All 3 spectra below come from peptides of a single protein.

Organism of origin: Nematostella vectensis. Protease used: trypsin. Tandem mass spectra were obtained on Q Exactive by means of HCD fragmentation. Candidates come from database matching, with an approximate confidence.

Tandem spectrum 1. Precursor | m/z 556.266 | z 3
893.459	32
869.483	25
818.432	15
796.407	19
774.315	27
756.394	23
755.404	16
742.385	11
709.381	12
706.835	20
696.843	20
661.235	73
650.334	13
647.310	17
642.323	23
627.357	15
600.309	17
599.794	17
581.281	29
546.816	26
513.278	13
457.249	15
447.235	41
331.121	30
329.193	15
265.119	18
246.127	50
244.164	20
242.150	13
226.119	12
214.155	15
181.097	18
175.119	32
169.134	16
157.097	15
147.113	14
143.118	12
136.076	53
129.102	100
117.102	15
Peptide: C[Carbamidomethyl]DRNDIPSKGWYR
Reliability: 90%
Could also be: none
Peak assignments:
136.076 → Y immonium
175.119 → y1+
331.121 → b5++
447.235 → y7++
581.281 → y4+
661.235 → b5+
709.381 → y5+
774.315 → b6+
796.407 → y6+
893.459 → y7+

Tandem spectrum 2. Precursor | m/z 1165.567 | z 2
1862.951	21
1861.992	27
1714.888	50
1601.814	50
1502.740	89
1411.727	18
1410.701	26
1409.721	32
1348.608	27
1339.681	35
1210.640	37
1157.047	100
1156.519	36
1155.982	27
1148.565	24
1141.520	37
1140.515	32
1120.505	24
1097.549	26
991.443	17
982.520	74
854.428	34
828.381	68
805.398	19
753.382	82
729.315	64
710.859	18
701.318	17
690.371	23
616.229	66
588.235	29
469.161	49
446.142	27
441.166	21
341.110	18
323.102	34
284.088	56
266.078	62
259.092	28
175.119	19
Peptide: NC[Carbamidomethyl]GHFLVYELDKTPAC[Carbamidomethyl]HLR
Reliability: 99%
Could also be: none
Peak assignments:
175.119 → y1+
441.166 → a4+
469.161 → b4+
588.235 → a5+
616.229 → b5+
701.318 → a6+
729.315 → b6+
753.382 → y6+
828.381 → b7+
854.428 → y7+
982.520 → y8+
991.443 → b8+
1097.549 → y9+
1157.047 → p-NH3++
1210.640 → y10+
1339.681 → y11+
1348.608 → b11+
1502.740 → y12+
1601.814 → y13+
1714.888 → y14+

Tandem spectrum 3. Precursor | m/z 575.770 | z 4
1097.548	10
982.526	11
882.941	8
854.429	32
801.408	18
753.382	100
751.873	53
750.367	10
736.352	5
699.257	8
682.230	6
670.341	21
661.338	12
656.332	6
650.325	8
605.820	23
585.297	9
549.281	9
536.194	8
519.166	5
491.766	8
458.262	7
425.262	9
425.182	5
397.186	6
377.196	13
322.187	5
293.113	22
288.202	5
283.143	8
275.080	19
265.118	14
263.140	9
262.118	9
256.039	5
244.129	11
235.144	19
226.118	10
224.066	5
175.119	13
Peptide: NC[Carbamidomethyl]GGFYVYELDKTPAC[Carbamidomethyl]HLR
Reliability: 99%
Could also be: none
Peak assignments:
175.119 → y1+
235.144 → internal YV-CO
244.129 → internal DK
262.118 → internal GGF
263.140 → internal YV
265.118 → internal YE-CO
275.080 → b2+
288.202 → y2+
293.113 → internal YE
377.196 → y6++
425.182 → internal GGFY
425.262 → y3+
458.262 → internal LDKT
491.766 → y8++
519.166 → b5-NH3+
536.194 → b5+
549.281 → y9++
585.297 → y4+
605.820 → y10++
656.332 → y5+
661.338 → y11-H2O++
670.341 → y11++
682.230 → b6-NH3+
699.257 → b6+
736.352 → y6-NH3+
751.873 → y12++
753.382 → y6+
801.408 → y13++
854.429 → y7+
882.941 → y14++
982.526 → y8+
1097.548 → y9+

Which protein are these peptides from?
UMOD/GP2/OIT3-like D8C domain-containing protein (NEMVEDRAFT_v1g242253, A7S1S9).

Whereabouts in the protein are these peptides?
NCGGFYVYELDKTPACHLR (119-137), CDRNDIPSKGWYR (330-342), NCGHFLVYELDKTPACHLR (541-559).

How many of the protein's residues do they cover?
The peptides cover 51 of the 666 residues, i.e. 8%.